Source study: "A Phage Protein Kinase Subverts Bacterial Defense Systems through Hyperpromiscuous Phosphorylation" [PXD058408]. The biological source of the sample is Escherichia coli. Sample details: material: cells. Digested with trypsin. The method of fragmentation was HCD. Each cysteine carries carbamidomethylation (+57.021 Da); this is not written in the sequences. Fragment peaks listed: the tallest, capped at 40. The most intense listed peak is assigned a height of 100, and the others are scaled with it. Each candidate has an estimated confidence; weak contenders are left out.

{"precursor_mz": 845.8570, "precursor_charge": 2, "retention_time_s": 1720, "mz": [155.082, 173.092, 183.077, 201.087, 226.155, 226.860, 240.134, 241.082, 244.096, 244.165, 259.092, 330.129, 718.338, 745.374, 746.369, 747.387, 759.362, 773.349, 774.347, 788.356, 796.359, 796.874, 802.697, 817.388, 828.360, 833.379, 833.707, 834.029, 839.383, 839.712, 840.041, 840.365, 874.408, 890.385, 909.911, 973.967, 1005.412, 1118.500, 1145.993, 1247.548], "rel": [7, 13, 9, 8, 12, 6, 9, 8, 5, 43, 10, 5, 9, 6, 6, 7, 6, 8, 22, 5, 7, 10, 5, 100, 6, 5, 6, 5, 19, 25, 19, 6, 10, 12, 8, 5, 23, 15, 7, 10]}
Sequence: EANEEIDGDERPETS
Estimated confidence: 99%
Mods: none | Elemental formula: C66H103N19O33 | Theoretical neutral mass: 1689.6966 Da | Measured neutral mass: 1689.699 Da | Cleavage: one end was not made by the enzyme
Interpreted peaks: 718.338 y6 | 890.385 y8 | 1005.412 y9 | 1118.500 y10 | 1247.548 y11 | 201.087 b2 | 183.077 b2-H2O | 173.092 a2